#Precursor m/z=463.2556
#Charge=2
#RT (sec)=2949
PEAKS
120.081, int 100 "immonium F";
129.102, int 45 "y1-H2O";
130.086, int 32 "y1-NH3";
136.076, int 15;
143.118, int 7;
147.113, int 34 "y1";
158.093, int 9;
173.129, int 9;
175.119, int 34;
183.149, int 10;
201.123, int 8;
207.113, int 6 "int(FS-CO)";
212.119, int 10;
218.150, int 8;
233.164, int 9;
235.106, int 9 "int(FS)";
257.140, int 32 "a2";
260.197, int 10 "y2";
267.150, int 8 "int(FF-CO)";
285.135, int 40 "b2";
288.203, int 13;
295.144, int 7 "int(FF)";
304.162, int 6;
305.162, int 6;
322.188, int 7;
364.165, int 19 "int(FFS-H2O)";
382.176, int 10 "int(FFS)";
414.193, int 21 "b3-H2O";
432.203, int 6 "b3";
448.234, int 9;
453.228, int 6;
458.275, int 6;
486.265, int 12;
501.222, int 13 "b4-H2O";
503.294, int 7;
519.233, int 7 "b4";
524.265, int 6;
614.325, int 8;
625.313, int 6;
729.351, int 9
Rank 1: HFFSFLK (90%)
Mods: none
Calculated mass: 924.4858 Da
Mass error: +11.7 ppm
Share of listed intensity explained: 64%
Protein: Protein MMS22-like (MMS22L, Q6ZRQ5)
Location: 720-726
Observed mass: 924.497 Da
Order not shown by the fragments: H1-F2
Looks chimeric with: RISEQFTAMFR/3 at m/z 462.57, with y1 175.119, y2 322.188, y3 453.228, b4 486.265, y4 524.265, b5 614.325, y5 625.313

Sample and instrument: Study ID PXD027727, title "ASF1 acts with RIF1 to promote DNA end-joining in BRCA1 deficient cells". This one is from Homo sapiens. Conditions of this sample: strain: HEK293T; material: cells; genotype: overexpression of SFB-tagged ASF1B; treatment: bait: SFB-ASF1B; extract: tandem affinity purification. Digestion was done with trypsin. Acquisition: HCD on Q Exactive HF.